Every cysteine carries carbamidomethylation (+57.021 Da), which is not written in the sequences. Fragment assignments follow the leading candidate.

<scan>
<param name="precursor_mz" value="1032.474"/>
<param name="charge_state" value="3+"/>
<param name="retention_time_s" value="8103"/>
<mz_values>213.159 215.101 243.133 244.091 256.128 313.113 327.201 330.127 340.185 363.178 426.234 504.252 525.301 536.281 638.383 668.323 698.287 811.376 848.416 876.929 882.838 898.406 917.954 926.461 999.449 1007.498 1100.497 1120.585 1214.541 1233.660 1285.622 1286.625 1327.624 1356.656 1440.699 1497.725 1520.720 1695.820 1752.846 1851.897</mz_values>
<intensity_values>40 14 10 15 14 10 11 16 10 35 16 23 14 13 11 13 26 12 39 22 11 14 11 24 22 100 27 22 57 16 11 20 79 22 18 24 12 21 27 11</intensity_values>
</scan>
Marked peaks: y8 = 1007.498, b21^2 = 1214.541, y8^2 = 504.252, y9 = 1120.585, y10 = 1233.660, b3 = 330.127, b2 = 215.101, y5 = 668.323, int(PLE) = 340.185
Top hit: DVDAEYYGYRDEDDGVLLPLETQYEK
Posterior probability: 60%
Other candidates: anything else, 40%

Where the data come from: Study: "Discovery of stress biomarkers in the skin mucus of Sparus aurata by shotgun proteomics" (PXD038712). The sample was sourced from Sparus aurata. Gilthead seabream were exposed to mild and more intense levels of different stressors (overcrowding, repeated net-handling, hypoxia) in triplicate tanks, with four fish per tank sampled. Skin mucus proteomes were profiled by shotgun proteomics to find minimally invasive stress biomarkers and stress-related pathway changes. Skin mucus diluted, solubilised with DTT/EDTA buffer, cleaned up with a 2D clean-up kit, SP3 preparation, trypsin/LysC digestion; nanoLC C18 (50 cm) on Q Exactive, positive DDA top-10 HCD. Experimental condition: material: skin mucus; treatment: hypoxia. Proteolysis: trypsin. Acquired on Q Exactive.